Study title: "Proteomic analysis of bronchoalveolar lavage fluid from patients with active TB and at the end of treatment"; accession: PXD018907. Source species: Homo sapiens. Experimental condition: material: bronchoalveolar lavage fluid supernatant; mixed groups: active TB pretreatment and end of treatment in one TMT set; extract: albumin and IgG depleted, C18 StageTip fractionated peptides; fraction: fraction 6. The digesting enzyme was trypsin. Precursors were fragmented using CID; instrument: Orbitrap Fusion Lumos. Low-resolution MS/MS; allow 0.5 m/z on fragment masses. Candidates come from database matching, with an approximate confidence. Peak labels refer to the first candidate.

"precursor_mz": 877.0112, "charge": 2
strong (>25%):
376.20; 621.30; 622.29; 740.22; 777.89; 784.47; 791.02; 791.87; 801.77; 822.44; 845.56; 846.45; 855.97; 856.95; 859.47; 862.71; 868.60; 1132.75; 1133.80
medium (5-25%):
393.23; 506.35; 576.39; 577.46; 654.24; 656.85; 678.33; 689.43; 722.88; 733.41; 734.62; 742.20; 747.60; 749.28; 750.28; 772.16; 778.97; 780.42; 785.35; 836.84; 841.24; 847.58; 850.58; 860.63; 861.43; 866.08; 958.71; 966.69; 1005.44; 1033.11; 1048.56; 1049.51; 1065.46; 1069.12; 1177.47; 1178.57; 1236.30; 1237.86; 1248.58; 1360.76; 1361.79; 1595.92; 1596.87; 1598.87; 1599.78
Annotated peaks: {"y1": 376.20, "b1": 393.23, "b2": 506.35, "y3": 576.39, "b3": 621.30, "b3 M+1": 622.29, "b4": 678.33, "y4": 689.43, "b5": 749.28, "y9": 1132.75, "b9": 1177.47, "y11": 1360.76, "y11 M+1": 1361.79}
ID: (tmt)-YLDGAESVLTVK(tmt)
Confidence: 99%
Mods: a TMT 6/10/11-plex tag on the N-terminus and a TMT 6/10/11-plex tag on K12
Formula: C74[13C]8H135N15[15N]2O24
Error: +0.2 ppm
Matched intensity: 21%
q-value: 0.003
Protein's organism: Homo sapiens
Measured neutral mass: 1752.008 Da
Residues the ladder does not order: E6-V8, T10-V11